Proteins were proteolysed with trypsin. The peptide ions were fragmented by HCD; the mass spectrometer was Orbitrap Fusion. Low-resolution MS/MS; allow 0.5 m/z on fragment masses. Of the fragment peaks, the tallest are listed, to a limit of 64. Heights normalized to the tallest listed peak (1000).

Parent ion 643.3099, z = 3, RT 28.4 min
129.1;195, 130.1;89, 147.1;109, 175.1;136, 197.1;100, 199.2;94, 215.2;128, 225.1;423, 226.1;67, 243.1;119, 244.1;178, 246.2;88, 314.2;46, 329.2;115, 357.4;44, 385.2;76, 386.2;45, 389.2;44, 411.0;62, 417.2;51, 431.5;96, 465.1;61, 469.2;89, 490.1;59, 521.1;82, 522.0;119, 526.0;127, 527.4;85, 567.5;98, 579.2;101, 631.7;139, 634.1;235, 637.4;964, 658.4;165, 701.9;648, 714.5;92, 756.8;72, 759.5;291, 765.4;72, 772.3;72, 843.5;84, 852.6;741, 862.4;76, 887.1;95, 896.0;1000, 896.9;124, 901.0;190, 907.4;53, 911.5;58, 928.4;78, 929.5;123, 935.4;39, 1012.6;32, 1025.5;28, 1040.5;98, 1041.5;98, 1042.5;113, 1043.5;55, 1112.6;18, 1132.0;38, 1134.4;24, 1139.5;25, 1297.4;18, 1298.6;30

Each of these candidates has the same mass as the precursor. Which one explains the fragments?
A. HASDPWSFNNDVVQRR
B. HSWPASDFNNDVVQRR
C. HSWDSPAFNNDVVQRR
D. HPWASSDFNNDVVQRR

C, sequence HSWDSPAFNNDVVQRR. b and y ions matched to peaks: 11 for A, 14 for B, 16 for C and 11 for D.

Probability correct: 0.99
Peak annotations: 175.1: y1, 197.1: a2, 225.1: b2, 314.2: y2-NH3, 329.2: y5²⁺, 411.0: b3, 522.0: b9²⁺, 526.0: b4, 579.2: b10²⁺, 637.4: parent-H2O³⁺, 658.4: y11²⁺, 701.9: y12²⁺, 759.5: y13²⁺, 772.3: y6, 843.5: y14-H2O²⁺, 852.6: y14²⁺, 887.1: y15-H2O²⁺, 896.0: y15²⁺, 928.4: b8, 1025.5: b9-NH3, 1042.5: b9, 1043.5: b9+i, 1139.5: b10-NH3, 1298.6: y11-NH3